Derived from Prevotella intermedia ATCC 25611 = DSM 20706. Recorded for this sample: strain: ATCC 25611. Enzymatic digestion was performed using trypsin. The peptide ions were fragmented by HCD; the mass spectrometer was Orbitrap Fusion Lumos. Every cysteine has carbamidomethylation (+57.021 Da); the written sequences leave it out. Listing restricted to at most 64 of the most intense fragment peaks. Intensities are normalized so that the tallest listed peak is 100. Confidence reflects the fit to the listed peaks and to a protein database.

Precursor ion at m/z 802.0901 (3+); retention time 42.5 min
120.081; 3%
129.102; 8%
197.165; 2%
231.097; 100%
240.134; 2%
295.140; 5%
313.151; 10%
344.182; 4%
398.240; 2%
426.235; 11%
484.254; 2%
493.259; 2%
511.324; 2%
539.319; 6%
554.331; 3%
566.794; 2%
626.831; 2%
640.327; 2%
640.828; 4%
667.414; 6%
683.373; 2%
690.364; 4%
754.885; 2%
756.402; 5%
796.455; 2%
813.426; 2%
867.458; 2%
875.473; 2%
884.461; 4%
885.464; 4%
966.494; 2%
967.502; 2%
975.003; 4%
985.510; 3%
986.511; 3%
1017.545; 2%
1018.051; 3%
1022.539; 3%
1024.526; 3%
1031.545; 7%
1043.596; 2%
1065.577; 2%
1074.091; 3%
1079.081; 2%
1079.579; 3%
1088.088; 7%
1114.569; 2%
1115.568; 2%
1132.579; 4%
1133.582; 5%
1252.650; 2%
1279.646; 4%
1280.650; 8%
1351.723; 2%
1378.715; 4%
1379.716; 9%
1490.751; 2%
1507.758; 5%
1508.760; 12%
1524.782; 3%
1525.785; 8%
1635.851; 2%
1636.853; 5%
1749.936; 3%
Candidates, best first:
- KFLTEHGATFFVEKPSQLLPD: almost certain
PTMs: none
Precursor mass error: +0.4 ppm
Bond coverage: 11 of 20
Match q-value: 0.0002
Peak assignments: y2 231.10; internal-PSQL 426.24; internal-PSQ 313.15; internal-PSQLL 539.32; b13 1507.76; b10 iso1 1133.58; internal-PSQ-H2O 295.14; b6 756.40; b12 1378.72; b11 1279.65; b8 iso1 885.46; b10 1132.58; b8 884.46; y3 344.18; imm(F) 120.08; b9 iso1 986.51; b9 985.51; b19-NH3(2+) iso1 1079.58; b18-NH3(2+) 1022.54; b9-H2O 967.50; b14 1635.85; b11(2+) 640.33; b10(2+) 566.79; b9(2+) 493.26; b9-H2O(2+) 484.25; b19-NH3(2+) 1079.08; b10-H2O 1114.57; b7 813.43